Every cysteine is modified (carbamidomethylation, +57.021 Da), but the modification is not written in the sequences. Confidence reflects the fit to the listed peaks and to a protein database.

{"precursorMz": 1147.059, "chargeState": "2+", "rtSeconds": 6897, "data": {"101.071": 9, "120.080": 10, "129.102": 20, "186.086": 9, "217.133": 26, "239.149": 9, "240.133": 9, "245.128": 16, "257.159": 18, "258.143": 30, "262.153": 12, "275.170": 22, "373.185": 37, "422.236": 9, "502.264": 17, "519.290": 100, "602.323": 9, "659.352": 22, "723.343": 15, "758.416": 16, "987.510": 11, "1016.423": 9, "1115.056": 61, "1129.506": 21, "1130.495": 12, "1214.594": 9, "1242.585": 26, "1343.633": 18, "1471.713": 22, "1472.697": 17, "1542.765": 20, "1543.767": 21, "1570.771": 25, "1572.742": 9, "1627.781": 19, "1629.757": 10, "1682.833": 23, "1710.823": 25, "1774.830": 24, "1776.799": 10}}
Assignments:
ion	m/z
y2 +QK	275.170
y3 +F	422.236
y4 +P	519.290
y6 +GM[+15.9949]	723.343
b2 +AN	186.086
b9	1016.423
b10 +L	1129.506
b11 +L	1242.585
b12 +T	1343.633
b14 +QV	1570.771
b15 +G	1627.781
b16 +M[+15.9949]	1774.830
y1-H2O	129.102
y2-H2O	257.159
y2-NH3	258.143
y4-NH3	502.264
y5-CH4SO	602.323
y7-CH4SO	758.416
b16-CH4SO	1710.823
a11	1214.594
a14	1542.765
precursor-CH4SO²⁺	1115.056
int. PF-CO	217.133
int. PF	245.128
int. PFQ	373.185
imm Q	101.071
imm F	120.080
a14+i	1543.767
What it could be:
#1 ANTDEEARELLTQVGM[+15.9949]PFQK: 0.99
Modifications: oxidation on M16
Calculated mass: 2292.1056 Da
Share of listed intensity explained: 79%
Backbone bonds with an ion: 10 of 19
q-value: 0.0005
Measured neutral mass: 2292.103 Da

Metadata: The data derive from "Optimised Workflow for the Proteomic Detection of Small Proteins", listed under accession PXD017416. The sample originates from Bacillus subtilis subsp. subtilis str. 168. Conditions of this sample: strain: 168 trp+; material: cells (intracellular proteins); extract: Lys-C digest; method: Q Exactive, HCD. Fragmentation technique: HCD.